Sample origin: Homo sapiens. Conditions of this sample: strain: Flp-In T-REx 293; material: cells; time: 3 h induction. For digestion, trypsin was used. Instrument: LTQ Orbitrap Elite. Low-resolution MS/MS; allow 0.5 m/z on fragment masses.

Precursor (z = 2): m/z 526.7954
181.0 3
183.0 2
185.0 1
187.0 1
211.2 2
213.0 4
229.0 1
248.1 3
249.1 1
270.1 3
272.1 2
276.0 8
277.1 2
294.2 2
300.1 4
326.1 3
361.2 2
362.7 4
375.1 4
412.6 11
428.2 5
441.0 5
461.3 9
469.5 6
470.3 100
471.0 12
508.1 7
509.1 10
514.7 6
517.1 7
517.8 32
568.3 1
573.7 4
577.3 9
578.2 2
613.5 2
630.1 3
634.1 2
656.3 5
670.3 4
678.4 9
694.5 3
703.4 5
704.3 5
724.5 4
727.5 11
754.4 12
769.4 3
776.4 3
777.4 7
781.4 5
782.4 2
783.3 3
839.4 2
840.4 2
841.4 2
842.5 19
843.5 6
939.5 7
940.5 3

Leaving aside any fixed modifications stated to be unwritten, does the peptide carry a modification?
Yes. Present: a heavy SILAC label on R9.

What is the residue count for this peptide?
Residues: 9.

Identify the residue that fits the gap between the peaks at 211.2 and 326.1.
Taking the difference yields 114.9, in agreement with aspartate (D), residue mass 115.0.

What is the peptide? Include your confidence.
LPDGFTQLR(+6)
Probability: 99%

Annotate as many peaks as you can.
470.3: y8^2
517.8: prec-18^2
842.5: y7
727.5: y6
461.3: y8-18^2
939.5: y8
843.5: y7 isotope
670.3: y5
940.5: y8 isotope
326.1: b3
181.0: y1
294.2: y2
211.2: b2

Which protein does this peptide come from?
Protein scribble homolog (SCRIB, Q14160), residues 120 to 128.

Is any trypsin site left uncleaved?
None were missed.

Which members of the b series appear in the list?
b2 and b3.

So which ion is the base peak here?
The peak at m/z 470.3 is the ion y8^2, which here means the last 8 residues (PDGFTQLR), charge 2+.